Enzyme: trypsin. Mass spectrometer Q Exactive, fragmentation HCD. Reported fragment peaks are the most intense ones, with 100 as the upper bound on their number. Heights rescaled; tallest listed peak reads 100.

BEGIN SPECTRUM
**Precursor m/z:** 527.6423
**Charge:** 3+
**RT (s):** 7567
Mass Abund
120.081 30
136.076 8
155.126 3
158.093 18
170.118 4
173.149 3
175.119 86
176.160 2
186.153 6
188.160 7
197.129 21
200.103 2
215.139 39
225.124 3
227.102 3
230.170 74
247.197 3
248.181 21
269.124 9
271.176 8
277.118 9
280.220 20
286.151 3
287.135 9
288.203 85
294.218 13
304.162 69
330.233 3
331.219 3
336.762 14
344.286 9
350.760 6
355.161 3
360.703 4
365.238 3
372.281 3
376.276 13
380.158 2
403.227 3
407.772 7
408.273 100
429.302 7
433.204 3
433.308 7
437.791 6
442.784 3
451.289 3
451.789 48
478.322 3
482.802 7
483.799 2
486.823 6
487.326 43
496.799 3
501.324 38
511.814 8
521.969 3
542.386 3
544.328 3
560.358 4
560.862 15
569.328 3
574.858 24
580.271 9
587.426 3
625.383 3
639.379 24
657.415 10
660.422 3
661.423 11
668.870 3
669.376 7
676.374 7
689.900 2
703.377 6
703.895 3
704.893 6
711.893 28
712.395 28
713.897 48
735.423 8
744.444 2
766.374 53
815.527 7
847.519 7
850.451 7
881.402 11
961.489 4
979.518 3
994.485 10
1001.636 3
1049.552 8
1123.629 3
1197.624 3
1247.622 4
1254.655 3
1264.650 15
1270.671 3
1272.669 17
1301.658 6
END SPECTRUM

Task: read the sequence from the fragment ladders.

For precursor m/z 527.6423 and charge 3+: neutral mass 1579.905 Da.

y series, reading in from the C-terminus, initial value water plus a proton (19.018):
y1 175.119: +156.101 = R
y2 304.162: +129.043 = E
y3 433.204: +129.042 = E
y4 580.271: +147.067 = F
y6 766.374: +186.103 = maybe S + V; order not shown
y7 881.402: +115.028 = D
y8 994.485: +113.083 = L/I
Interval from the last y ion to the full peptide (MH+): 586.43 = K(+229.16) with the terminal +229.16

Beginning at a proton (1.007), read the b ions from the N-terminus:
b1 587.426: +586.419 = K(+229.16) with the terminal +229.16
b? 1001.636: +414.210 = a gap that this step does not resolve

So far the sequence reads (tmt)-K(tmt)LD(186.103 Da)FEER, with masses in place of the unread parts. Each L may be isoleucine.

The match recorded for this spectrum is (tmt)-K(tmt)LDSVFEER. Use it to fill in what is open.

The gap of 186.103 is SV, calculated 186.100.
Its calculated mass is 1579.898 Da, and the precursor gives 1579.905.

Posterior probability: 99%
Fragment assignments: 120.081 = imm(F), 158.093 = y1-NH3, 175.119 = y1, 230.170 = intact tag, 277.118 = internal FE, 286.151 = y2-H2O, 287.135 = y2-NH3, 294.218 = b1++, 304.162 = y2, 350.760 = b2++, 408.273 = b3++, 433.204 = y3, 442.784 = b4-H2O++, 451.789 = b4++, 501.324 = b5++, 521.969 = parent-NH3+++, 574.858 = b6++, 580.271 = y4, 587.426 = b1, 639.379 = b7++, 703.895 = b8++, 766.374 = y6, 881.402 = y7, 994.485 = y8, 1001.636 = b5